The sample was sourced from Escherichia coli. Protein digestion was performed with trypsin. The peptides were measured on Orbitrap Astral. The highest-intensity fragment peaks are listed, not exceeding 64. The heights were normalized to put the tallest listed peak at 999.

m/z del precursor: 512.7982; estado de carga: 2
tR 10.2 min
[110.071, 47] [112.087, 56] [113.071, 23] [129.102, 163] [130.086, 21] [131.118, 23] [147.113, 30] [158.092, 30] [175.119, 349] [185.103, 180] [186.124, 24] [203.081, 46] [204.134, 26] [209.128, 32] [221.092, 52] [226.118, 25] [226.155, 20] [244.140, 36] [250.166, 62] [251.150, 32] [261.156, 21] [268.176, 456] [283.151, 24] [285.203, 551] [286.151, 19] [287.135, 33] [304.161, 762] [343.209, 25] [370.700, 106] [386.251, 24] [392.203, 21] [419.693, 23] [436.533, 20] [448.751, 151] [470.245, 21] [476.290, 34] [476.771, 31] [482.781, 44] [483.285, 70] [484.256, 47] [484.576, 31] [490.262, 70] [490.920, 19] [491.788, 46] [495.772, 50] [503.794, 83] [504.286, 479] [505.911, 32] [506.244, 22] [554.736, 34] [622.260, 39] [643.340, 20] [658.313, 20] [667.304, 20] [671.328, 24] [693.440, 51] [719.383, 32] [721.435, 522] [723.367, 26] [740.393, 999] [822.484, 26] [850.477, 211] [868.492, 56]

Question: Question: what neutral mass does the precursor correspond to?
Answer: 1023.582 Da, found by subtracting 1.00728 from the m/z and multiplying the difference by 2.

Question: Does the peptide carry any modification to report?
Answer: None.

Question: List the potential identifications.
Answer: KRPPLEER 0.98

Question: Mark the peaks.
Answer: R-NH3 immonium (112.087), y1-NH3 (158.092), y1 (175.119), b2-NH3 (268.176), b2 (285.203), y2-H2O (286.151), y2-NH3 (287.135), y2 (304.161), y6++ (370.700), y7++ (448.751), parent-H2O++ (503.794), parent-NH3++ (504.286), y5 (643.340), a6 (693.440), b6 (721.435), y6-NH3 (723.367), y6 (740.393), a7 (822.484), b7 (850.477)